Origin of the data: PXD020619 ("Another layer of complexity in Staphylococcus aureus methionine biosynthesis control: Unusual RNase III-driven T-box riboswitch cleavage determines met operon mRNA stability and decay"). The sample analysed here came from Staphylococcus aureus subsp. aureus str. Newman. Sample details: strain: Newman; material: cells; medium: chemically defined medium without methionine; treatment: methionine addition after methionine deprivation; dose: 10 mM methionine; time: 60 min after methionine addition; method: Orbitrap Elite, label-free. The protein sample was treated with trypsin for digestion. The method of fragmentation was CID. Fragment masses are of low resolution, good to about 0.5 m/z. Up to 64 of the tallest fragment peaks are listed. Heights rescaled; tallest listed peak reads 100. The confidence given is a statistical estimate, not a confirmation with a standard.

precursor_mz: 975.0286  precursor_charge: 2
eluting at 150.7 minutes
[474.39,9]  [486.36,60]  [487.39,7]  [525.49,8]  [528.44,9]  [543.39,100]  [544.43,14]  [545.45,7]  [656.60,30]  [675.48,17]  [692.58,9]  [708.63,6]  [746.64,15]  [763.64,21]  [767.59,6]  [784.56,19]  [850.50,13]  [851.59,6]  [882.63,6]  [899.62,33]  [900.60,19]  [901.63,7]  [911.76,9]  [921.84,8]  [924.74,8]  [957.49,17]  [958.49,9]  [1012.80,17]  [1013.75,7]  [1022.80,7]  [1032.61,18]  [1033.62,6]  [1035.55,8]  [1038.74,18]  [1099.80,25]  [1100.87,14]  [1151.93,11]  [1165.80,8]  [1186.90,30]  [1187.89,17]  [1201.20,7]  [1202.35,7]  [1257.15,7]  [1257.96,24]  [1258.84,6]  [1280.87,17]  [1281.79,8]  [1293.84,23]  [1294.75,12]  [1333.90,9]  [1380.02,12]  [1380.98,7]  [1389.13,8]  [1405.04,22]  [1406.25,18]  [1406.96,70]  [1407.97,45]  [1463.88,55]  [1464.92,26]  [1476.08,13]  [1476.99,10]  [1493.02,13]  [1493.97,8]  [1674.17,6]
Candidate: (cam)-FGLVAFASSLDQIGPLTR (confidence 0.70)
Annotation: 486.36 = y4 | 543.39 = y5 | 656.60 = y6 | 784.56 = y7 | 899.62 = y8 | 1012.80 = y9 | 1099.80 = y10 | 1186.90 = y11 | 1257.96 = y12 | 1405.04 = y13 | 1476.08 = y14 | 474.39 = b4 | 692.58 = b6 | 763.64 = b7 | 850.50 = b8 | 1165.80 = b11 | 1293.84 = b12 | 1406.96 = b13 | 1463.88 = b14 | 1674.17 = b16 | 525.49 = y5-18 | 767.59 = y7-17 | 882.63 = y8-17 | 1032.61 = b10-18 | 1022.80 = a10 | 487.39 = y4 M+1 | 544.43 = y5 M+1 | 851.59 = b8 M+1 | 900.60 = y8 M+1 | 1013.75 = y9 M+1 | 1033.62 = b10-18 M+1 | 1100.87 = y10 M+1 | 1187.89 = y11 M+1 | 1258.84 = y12 M+1 | 1294.75 = b12 M+1 | 1407.97 = b13 M+1 | 1464.92 = b14 M+1 | 1476.99 = y14 M+1